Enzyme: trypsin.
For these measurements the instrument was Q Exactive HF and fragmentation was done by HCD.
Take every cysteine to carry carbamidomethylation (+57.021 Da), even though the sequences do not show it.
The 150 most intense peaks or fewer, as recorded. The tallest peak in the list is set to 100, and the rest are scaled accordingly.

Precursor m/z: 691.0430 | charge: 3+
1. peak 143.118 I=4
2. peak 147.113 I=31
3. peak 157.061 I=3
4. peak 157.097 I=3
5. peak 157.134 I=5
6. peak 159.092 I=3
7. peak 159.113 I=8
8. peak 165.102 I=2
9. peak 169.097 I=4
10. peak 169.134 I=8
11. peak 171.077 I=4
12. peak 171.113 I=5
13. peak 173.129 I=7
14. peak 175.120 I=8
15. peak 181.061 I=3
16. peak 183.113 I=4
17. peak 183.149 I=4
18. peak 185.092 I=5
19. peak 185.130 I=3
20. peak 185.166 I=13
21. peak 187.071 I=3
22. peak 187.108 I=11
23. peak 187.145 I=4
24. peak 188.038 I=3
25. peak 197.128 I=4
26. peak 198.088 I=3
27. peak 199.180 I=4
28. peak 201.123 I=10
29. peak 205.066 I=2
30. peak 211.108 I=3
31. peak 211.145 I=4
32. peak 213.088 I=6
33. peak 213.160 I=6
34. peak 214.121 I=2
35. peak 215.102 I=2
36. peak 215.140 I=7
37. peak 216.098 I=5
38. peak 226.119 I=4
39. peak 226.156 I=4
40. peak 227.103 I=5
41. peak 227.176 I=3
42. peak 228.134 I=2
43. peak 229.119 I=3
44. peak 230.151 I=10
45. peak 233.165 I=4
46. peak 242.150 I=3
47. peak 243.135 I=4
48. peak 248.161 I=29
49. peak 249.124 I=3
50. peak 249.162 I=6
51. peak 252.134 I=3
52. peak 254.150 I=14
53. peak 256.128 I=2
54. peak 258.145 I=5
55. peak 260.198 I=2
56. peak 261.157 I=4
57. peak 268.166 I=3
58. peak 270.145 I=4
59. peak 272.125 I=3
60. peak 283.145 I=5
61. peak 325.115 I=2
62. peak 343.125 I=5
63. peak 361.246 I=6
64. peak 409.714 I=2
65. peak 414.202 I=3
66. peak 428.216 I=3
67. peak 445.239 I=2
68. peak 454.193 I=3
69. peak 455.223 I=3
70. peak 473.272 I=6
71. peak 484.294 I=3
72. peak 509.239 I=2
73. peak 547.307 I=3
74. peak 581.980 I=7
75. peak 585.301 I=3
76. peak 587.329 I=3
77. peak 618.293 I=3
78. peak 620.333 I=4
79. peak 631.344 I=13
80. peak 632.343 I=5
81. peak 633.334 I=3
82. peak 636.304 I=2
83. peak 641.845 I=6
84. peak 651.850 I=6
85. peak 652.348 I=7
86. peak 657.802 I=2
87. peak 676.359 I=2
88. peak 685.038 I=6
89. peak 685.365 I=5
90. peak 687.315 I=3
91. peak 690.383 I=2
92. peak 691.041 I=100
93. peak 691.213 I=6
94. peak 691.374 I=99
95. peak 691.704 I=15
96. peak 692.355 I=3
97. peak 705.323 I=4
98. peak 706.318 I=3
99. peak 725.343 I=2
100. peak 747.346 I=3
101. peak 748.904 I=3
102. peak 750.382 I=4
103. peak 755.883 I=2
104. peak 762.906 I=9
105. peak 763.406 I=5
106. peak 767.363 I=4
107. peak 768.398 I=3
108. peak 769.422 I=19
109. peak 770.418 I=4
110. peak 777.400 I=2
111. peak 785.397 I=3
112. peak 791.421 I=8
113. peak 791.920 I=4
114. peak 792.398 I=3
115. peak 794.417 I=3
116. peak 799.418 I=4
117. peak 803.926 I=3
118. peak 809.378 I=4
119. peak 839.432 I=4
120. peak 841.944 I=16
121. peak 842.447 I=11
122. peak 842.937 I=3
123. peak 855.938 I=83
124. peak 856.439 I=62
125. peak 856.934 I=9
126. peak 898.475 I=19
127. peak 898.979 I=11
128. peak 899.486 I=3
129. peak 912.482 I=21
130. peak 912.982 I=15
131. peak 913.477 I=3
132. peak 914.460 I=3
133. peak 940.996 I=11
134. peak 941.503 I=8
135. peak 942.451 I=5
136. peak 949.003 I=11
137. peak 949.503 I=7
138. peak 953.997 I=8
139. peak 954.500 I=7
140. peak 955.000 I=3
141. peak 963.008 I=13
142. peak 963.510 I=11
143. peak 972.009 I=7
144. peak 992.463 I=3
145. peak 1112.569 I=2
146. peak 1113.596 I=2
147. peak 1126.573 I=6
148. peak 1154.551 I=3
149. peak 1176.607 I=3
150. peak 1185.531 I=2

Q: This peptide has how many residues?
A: Residue count: 18.

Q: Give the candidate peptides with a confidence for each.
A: VIDRLGDEIDRIEGEITK - almost certain, 99%

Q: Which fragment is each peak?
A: 143.118 is int LG-CO | 147.113 is y1 | 171.113 is int LG | 185.166 is a2 | 187.071 is int EG | 187.145 is int IT-CO | 197.128 is int IT-H2O | 201.123 is int ID-CO | 213.160 is b2 | 215.140 is int IT | 229.119 is int ID | 230.151 is y2-H2O | 243.135 is int EI | 248.161 is y2 | 249.162 is y2 M+1 | 361.246 is y3 | 473.272 is y8 2+ | 484.294 is b4 | 547.307 is y5 | 581.980 is y15 3+ | 587.329 is y10 2+ | 633.334 is b11-NH3 2+ | 641.845 is b11 2+ | 651.850 is y11 2+ | 652.348 is y11 2+ M+1 | 676.359 is y6 | 685.038 is prec-H2O 3+ | 691.041 is prec 3+ | 691.374 is prec 3+ M+1 | 691.704 is prec 3+ M+2 | 762.906 is b13 2+ | 763.406 is b13 2+ M+1 | 769.422 is b7 | 770.418 is b7 M+1 | 791.421 is b14 2+ | 791.920 is b14 2+ M+1 | 794.417 is y14 2+ | 855.938 is b15 2+ | 856.439 is b15 2+ M+1 | 856.934 is b15 2+ M+2 | 912.482 is b16 2+ | 912.982 is b16 2+ M+1 | 913.477 is b16 2+ M+2 | 953.997 is b17-H2O 2+ | 954.500 is b17-H2O 2+ M+1 | 955.000 is b17-H2O 2+ M+2 | 963.008 is b17 2+ | 963.510 is b17 2+ M+1 | 1126.573 is b10